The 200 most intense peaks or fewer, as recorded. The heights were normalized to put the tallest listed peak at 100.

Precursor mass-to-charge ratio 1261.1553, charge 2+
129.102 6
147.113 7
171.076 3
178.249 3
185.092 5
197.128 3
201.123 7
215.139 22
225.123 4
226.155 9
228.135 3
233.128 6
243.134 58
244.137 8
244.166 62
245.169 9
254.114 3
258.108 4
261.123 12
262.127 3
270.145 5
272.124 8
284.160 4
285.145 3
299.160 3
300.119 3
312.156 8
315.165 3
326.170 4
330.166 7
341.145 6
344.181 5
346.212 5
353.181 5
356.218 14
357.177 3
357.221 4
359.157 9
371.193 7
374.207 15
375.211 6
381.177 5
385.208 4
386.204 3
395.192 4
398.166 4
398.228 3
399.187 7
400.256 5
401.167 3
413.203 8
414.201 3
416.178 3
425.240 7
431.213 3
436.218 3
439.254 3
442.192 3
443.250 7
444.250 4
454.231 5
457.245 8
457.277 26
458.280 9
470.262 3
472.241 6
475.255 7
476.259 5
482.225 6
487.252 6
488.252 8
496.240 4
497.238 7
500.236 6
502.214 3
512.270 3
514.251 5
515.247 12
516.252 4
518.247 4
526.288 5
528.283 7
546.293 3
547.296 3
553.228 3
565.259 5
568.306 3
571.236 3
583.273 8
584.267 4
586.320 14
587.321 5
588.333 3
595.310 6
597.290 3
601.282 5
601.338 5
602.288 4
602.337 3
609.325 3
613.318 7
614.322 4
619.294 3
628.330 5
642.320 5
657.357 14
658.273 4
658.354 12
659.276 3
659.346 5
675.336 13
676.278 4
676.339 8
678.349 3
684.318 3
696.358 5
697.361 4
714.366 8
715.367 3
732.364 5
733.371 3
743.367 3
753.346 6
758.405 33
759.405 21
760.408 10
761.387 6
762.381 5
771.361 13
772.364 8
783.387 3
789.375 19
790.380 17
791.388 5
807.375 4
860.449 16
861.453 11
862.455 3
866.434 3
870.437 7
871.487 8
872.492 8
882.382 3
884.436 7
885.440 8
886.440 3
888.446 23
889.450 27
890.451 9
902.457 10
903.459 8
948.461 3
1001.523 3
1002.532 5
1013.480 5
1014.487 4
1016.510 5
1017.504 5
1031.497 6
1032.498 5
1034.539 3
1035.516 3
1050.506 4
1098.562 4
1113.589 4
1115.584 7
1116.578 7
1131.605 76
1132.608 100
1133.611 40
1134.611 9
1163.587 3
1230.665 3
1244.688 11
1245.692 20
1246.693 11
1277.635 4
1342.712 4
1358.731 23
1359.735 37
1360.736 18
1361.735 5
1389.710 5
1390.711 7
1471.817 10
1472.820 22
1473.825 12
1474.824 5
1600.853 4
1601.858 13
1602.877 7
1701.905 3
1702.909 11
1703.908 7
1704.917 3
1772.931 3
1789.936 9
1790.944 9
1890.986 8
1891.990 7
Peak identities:
m/z 147.113: y1 +K
m/z 244.166: y2 +P
m/z 400.256: y4 +GV
m/z 457.277: y5 +G
m/z 586.320: y6 +E
m/z 657.357: y7 +A
m/z 758.405: y8 +T
m/z 871.487: y9 +I
m/z 1131.605: y11 +PY
m/z 1244.688: y12 +L
m/z 1358.731: y13 +N
m/z 1471.817: y14 +I
m/z 1600.853: y15 +E
m/z 1701.905: y16 +T
m/z 243.134: b2 +IE
m/z 356.218: b3 +L
m/z 443.250: b4 +S
m/z 1389.710: b13
m/z 129.102: y1-H2O
m/z 226.155: y2-H2O
m/z 568.306: y6-H2O
m/z 1113.589: y11-H2O
m/z 225.123: b2-H2O
m/z 425.240: b4-H2O
m/z 512.270: b5-H2O
m/z 613.318: b6-H2O
m/z 714.366: b7-H2O
m/z 1031.497: b10-H2O
m/z 215.139: a2
m/z 258.108: int. AEG
m/z 312.156: int. ELS-H2O
m/z 326.170: int. TEI-H2O
m/z 330.166: int. ELS
m/z 344.181: int. TEI
m/z 357.177: int. EIN
m/z 359.157: int. TAEG
m/z 374.207: int. LPY
m/z 431.213: int. STEI
m/z 470.262: int. EINL
m/z 475.255: int. PYIT
m/z 488.252: int. NLPY
m/z 546.293: int. PYITA
m/z 675.336: int. PYITAE
m/z 244.137: b2 13C
m/z 245.169: y2 13C
m/z 357.221: b3 13C
m/z 375.211: int. LPY 13C
m/z 444.250: b4 13C
m/z 458.280: y5 13C
m/z 547.296: int. PYITA 13C
m/z 587.321: y6 13C
m/z 614.322: b6-H2O 13C
m/z 676.339: int. PYITAE 13C
m/z 715.367: b7-H2O 13C
m/z 759.405: y8 13C
m/z 760.408: y8 13C2
m/z 872.492: y9 13C
m/z 1032.498: b10-H2O 13C
m/z 1132.608: y11 13C
m/z 1133.611: y11 13C2
m/z 1134.611: y11 13C3
m/z 1245.692: y12 13C
m/z 1246.693: y12 13C2
m/z 1359.735: y13 13C
m/z 1360.736: y13 13C2
m/z 1361.735: y13 13C3
m/z 1390.711: b13 13C
m/z 1472.820: y14 13C
m/z 1473.825: y14 13C2
m/z 1474.824: y14 13C3
m/z 1601.858: y15 13C
m/z 1702.909: y16 13C
m/z 1703.908: y16 13C2
m/z 1704.917: y16 13C3
Suggested sequence: IELSSTTSTEINLPYITAEGGVPK as its M+1 isotope
Match probability: 65%
Could also be: IELSSTTSTEIN(deam)LPYITAEGGVPK 20%
Deamidation and a 13C precursor both add about 1 Da.

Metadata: Organism(s): Prevotella intermedia ATCC 25611 = DSM 20706. Conditions of this sample: strain: ATCC 25611. Protein cleavage by trypsin. The spectra were recorded on Orbitrap Fusion Lumos.